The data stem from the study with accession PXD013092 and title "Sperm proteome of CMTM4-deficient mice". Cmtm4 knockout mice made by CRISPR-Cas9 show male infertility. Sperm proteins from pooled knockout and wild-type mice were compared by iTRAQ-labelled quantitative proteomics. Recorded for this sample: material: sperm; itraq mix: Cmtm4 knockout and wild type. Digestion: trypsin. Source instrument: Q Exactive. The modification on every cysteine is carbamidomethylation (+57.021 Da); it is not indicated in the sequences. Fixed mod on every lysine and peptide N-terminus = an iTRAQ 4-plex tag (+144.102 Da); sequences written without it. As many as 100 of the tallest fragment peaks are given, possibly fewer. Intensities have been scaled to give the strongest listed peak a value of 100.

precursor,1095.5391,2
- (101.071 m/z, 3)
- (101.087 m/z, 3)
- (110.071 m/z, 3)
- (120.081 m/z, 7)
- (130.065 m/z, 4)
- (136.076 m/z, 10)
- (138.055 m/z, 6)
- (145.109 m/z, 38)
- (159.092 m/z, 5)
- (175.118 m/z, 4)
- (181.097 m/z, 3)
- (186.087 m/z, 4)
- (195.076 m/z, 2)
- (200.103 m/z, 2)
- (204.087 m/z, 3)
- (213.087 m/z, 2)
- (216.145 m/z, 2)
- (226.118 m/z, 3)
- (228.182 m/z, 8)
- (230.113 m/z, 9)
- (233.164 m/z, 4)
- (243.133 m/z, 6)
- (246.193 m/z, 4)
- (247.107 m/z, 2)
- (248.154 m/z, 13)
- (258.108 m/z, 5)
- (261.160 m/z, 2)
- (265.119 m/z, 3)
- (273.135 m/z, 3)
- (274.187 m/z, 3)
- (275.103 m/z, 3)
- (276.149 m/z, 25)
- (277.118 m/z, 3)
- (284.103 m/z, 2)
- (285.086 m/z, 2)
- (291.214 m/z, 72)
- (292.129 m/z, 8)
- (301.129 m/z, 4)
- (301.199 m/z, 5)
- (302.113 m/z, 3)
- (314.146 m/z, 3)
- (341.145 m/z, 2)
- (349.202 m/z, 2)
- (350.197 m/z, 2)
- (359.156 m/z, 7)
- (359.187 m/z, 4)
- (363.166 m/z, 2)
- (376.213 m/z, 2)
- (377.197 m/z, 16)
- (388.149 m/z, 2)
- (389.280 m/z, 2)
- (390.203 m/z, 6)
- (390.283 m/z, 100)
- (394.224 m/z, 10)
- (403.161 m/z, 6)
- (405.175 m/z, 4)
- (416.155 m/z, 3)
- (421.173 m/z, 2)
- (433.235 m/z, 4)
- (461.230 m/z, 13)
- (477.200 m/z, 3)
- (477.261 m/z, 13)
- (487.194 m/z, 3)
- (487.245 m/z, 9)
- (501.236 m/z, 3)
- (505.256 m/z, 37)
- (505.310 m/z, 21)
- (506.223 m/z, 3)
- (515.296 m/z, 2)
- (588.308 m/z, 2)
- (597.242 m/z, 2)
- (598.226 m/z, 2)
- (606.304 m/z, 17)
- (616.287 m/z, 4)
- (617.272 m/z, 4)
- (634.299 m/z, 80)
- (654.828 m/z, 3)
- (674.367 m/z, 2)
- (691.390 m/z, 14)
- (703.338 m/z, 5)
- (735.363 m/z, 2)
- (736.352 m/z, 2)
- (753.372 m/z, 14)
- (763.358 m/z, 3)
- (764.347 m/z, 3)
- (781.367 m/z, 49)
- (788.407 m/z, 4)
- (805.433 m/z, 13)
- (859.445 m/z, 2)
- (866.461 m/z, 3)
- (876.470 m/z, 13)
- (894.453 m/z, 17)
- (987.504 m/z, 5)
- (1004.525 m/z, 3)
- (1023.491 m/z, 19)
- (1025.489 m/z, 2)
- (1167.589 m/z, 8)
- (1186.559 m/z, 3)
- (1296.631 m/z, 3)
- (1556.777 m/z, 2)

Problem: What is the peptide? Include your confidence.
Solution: MTQEFLEYQANWDVK
Posterior probability: 99%

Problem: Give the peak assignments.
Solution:
390.28: y2
634.30: b4
291.21: y1
781.37: b5
145.11: tag ion
505.26: b3
276.15: b1
505.31: y3
1023.49: b7
606.30: a4
894.45: b6
377.20: b2
753.37: a5
691.39: y4
876.47: y6
248.15: a1
477.26: a3
805.43: y5
136.08: Y immonium
487.25: b3-H2O
230.11: internal-TQ
1167.59: y8
292.13: internal-YQ
120.08: F immonium
359.16: internal-TQE
403.16: internal-EYQ-H2O
390.20: internal-EFL
243.13: internal-LE
987.50: y7-NH3
159.09: W immonium
258.11: internal-QE
616.29: b4-H2O
359.19: b2-H2O
405.18: internal-QEF
233.16: internal-FL-CO
788.41: y5-NH3
186.09: internal-AN
617.27: b4-NH3
301.13: internal-NW
416.16: internal-NWD
1004.53: y7
763.36: b5-H2O
314.15: internal-QAN
1186.56: b8
506.22: internal-TQEF
101.07: Q immonium
1296.63: y9
866.46: a6
273.14: internal-NW-CO
487.19: internal-ANWD
277.12: internal-EF
764.35: b5-NH3
302.11: internal-WD
274.19: y1-NH3
421.17: internal-EYQ
200.10: internal-QA
1556.78: y11
261.16: internal-FL
341.15: internal-TQE-H2O
674.37: y4-NH3
859.45: y6-NH3
349.20: a2
363.17: internal-YQA

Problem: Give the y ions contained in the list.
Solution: y1, y2, y3, y4, y5, y6, y7, y8, y9 and y11.

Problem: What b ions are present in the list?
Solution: b1, b2, b3, b4, b5, b6, b7 and b8.

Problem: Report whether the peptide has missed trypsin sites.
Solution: No missed sites.